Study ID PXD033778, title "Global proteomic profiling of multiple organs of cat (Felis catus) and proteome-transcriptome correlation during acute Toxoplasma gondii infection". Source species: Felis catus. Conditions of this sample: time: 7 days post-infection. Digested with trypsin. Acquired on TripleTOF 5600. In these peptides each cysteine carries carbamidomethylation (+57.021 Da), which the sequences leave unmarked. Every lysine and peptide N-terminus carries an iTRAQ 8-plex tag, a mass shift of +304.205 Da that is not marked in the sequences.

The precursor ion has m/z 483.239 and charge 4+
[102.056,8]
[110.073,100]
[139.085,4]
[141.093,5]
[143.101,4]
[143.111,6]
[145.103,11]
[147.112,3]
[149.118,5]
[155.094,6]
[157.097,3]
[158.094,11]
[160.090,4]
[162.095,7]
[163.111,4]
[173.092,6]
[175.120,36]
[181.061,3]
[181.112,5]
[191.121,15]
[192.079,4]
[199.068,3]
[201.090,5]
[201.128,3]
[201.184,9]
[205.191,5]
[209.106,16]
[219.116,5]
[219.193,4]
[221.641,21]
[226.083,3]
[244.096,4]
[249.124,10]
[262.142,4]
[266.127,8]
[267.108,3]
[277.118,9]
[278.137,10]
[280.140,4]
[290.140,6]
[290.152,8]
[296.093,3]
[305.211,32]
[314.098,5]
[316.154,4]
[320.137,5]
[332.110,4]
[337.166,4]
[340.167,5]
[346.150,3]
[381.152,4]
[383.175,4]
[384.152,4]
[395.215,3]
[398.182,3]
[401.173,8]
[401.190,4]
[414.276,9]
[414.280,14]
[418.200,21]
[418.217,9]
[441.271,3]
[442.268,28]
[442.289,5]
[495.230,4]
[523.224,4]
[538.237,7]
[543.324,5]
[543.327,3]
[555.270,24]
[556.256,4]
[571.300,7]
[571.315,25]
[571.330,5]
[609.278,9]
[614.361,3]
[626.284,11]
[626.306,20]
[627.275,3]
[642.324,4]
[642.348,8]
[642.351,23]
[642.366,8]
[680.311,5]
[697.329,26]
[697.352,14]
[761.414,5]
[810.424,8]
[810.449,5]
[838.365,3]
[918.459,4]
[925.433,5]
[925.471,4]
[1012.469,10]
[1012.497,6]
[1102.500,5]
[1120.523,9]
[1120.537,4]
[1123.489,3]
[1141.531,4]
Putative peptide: HEAFESDLAAHQDR
Chance of being right: 0.99
Calculated mass: 1928.9284 Da
Explained intensity: 61%
Bonds covered: 12 of 13
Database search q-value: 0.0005
Residues the ladder does not order: Q12-D13
Ions assigned: y(1) (175.120), y(3) (418.200), y(4) (555.270), y(4)++ (278.137), y(5) (626.306), y(6) (697.329), y(7) (810.424), y(8) (925.433), y(9) (1012.469), y(10) (1141.531), y(12)++ (680.311), b(1) (442.268), b(1)++ (221.641), b(2) (571.315), b(3) (642.351), b(4)++ (395.215), b(5) (918.459), b(7) (1120.523), y(1)-NH3 (158.094), y(3)-NH3 (401.173), y(3)-NH3++ (201.090), y(4)-NH3 (538.237), y(5)-NH3 (609.278), y(6)-H2O++ (340.167), b(7)-H2O (1102.500), a(1) (414.276), a(2) (543.324), a(3) (614.361), internal FE-CO (249.124), internal HQ (266.127), internal FE (277.118), internal AAH (280.140), internal ESD-H2O (314.098), internal ESD (332.110), internal HQD (381.152), imm. E (102.056), imm. H (110.073), intact tag (305.211)